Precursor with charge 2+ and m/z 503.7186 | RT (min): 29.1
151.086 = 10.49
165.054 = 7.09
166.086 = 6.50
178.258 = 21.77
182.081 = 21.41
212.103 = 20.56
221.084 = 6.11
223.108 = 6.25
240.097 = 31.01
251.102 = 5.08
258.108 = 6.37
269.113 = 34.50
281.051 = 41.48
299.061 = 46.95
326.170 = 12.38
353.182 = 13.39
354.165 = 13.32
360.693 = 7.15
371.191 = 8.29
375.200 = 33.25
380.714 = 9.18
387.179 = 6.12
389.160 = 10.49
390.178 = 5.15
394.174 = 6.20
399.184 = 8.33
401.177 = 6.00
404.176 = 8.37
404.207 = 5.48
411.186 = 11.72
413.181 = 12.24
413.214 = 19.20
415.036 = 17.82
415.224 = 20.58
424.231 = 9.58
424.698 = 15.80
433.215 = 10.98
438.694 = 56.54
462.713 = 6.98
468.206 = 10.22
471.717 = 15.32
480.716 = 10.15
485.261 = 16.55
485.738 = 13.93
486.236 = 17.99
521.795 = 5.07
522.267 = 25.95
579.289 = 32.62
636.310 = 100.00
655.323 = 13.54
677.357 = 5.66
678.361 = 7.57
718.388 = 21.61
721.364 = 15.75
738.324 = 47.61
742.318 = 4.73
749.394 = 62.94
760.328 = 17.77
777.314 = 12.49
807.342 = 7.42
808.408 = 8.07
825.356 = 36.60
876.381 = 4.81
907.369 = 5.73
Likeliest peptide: VM[+15.9949]DRGYSY (prob. 99%)
PTMs: oxidation on M2
Explained intensity: 19%
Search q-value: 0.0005
From protein: Proteasome subunit beta type-5 (PSMB5, P28074)
Residues: 197-204
Explained peaks: 738.324 is b6, 825.356 is b7, 269.113 is y2, 182.081 is y1, 760.328 is y6, 471.717 is parent-CH4SO 2+, 413.181 is b7 2+, 404.176 is b7-H2O 2+, 807.342 is b7-H2O, 907.369 is y7, 251.102 is y2-H2O, 742.318 is y6-H2O
Looks chimeric with: QEIGGPRSY/2 at m/z 503.75, with 258.108 is b2, 371.191 is b3, 522.267 is y4, 579.289 is y5, 636.310 is y6, 749.394 is y7

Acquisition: organism=Homo sapiens. Sample details: material: brain tumor tissue; clinical group: medulloblastoma; extract: HLA class I immunoprecipitation (W6/32). These are peptides measured without any protease digest. For these measurements the instrument was Orbitrap Fusion Lumos and fragmentation was done by CID.